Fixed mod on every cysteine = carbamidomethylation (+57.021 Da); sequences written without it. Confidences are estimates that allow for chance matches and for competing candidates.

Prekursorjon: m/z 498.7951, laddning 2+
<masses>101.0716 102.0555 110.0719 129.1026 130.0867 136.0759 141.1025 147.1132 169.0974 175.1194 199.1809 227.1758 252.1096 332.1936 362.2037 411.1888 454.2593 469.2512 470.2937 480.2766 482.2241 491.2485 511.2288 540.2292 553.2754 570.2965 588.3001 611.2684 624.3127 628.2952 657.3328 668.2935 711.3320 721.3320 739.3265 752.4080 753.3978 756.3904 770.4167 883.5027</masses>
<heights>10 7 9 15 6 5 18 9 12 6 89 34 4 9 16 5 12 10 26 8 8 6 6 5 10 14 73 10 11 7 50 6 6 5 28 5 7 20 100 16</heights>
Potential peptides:
1. IILSTHNAK - high, 99%
Mods: none; Precursor mass error: -0.7 ppm; Backbone bonds with an ion: 7 of 8; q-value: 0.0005; Protein: Calpain, putative cysteine peptidase, Clan CA, family C2, putative (TB927.1.2120, Q4GZ09); Observed mass: 995.576 Da; Residues whose order the peaks leave open: N7-A8
Identified fragments: 147.11 (y1 +K), 332.19 (y3 +NA), 469.25 (y4 +H), 570.30 (y5 +T), 657.33 (y6 +S), 770.42 (y7 +L), 883.50 (y8 +I), 227.18 (b2 +II), 129.10 (y1-H2O), 130.09 (y1-NH3), 553.28 (y5-NH3), 752.41 (y7-H2O), 753.40 (y7-NH3), 199.18 (a2), 252.11 (int HN), 110.07 (Imm-H)

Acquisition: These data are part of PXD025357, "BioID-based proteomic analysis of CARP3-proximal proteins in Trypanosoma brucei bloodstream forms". Sample source (organism): Trypanosoma brucei. Conditions of this sample: material: cells; time: bloodstream form. Protein digestion was performed with trypsin. Which instrument? Q Exactive. Where isotope peaks gave a fragment's charge, it was converted to its singly charged m/z.